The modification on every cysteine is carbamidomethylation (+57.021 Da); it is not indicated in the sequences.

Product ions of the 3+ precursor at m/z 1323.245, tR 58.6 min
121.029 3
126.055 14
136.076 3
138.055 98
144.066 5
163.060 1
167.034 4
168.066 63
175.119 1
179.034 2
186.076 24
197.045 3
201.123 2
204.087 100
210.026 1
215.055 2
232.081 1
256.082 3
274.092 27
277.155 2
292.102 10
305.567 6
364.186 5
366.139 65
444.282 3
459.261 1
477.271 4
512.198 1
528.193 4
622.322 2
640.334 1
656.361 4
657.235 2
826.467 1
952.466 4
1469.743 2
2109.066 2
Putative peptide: unknown

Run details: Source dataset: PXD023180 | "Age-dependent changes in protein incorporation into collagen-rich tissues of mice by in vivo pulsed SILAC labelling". Taxonomy: Mus musculus. Sample conditions: treatment: pulsed SILAC heavy lysine diet. Digestion was done with trypsin. The method of fragmentation was HCD.